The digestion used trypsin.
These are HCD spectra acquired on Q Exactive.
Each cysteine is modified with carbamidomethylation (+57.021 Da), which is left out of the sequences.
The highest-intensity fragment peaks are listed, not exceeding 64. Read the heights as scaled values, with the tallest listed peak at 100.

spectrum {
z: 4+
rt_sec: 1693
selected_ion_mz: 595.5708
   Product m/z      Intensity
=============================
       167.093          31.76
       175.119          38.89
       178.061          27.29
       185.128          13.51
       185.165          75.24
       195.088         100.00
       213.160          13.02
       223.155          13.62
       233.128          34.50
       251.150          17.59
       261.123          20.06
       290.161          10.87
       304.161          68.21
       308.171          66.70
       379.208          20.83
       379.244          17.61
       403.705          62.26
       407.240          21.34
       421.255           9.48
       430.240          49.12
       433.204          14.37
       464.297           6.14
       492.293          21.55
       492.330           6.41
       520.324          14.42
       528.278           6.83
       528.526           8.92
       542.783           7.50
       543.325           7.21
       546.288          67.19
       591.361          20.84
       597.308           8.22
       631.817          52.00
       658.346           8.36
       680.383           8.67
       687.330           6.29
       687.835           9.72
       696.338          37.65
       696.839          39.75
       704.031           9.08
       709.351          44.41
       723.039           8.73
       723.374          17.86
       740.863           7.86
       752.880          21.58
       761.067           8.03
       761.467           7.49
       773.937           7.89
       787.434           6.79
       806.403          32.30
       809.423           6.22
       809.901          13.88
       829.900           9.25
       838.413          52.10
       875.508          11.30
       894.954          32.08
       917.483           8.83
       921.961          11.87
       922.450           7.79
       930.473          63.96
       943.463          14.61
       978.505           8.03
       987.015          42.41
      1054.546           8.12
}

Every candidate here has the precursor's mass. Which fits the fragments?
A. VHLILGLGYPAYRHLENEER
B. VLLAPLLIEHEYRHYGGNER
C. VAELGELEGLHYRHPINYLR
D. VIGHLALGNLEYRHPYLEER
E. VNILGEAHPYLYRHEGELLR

(D)
The b and y ion matches total 3 for A, 5 for B, 1 for C, 27 for D and 1 for E.

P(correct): 0.99
What each peak is: int. GH-CO at 167.093 | y1 at 175.119 | int. LA at 185.128 | a2 at 185.165 | int. GH at 195.088 | b2 at 213.160 | int. HL-CO at 223.155 | int. PY-CO at 233.128 | int. HL at 251.150 | int. PY at 261.123 | y2 at 304.161 | int. IGH at 308.171 | int. GHLA at 379.208 | a4 at 379.244 | y6++ at 403.705 | b4 at 407.240 | int. IGHL at 421.255 | y3 at 433.204 | a5 at 492.330 | b5 at 520.324 | y4-H2O at 528.278 | y4 at 546.288 | b6 at 591.361 | y9++ at 631.817 | y16+++ at 658.346 | y10-H2O++ at 687.330 | y10-H2O++ isotope at 687.835 | y10++ at 696.338 | y10++ isotope at 696.839 | y17+++ at 704.031 | y5 at 709.351 | y18+++ at 723.039 | y18+++ isotope at 723.374 | y11++ at 752.880 | b8 at 761.467 | b14++ at 787.434 | y6 at 806.403 | y12++ at 809.901 | y13-NH3++ at 829.900 | y13++ at 838.413 | b9 at 875.508 | y14++ at 894.954 | b16++ at 917.483 | y15-NH3++ at 921.961 | y15++ at 930.473 | y7 at 943.463 | y16-NH3++ at 978.505 | y16++ at 987.015
Likely interfering peptide: AGLGM(ox)M(ox)DGVLEHIPSAR, 3+, precursor 595.96. Ions: y4 at 430.240 | y5 at 543.325 | y6 at 680.383 | y7 at 809.423